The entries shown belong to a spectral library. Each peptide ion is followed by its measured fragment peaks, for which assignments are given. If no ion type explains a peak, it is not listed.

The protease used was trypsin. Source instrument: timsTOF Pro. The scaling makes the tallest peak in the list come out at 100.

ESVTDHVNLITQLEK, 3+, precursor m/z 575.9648
mz 258.140, height 6, assignment y2-H2O
mz 354.136, height 13, assignment internal TDH
mz 389.237, height 10, assignment y3
mz 472.237, height 9, assignment internal TQLE
mz 500.259, height 6, assignment y4-NH3
mz 589.321, height 7, assignment y10-NH3^2
mz 597.842, height 24, assignment y10^2
mz 618.340, height 100, assignment y5
mz 646.842, height 10, assignment y11-NH3^2
mz 651.266, height 20, assignment b6-H2O
mz 655.355, height 11, assignment y11^2
mz 705.872, height 25, assignment y12^2
mz 706.377, height 34, assignment y12^2 13C
mz 731.421, height 19, assignment y6
mz 750.341, height 21, assignment b7-H2O
mz 844.513, height 20, assignment y7
mz 864.376, height 50, assignment b8-H2O
mz 958.551, height 32, assignment y8
mz 977.458, height 36, assignment b9-H2O
mz 1057.614, height 12, assignment y9
Reliability: 0.99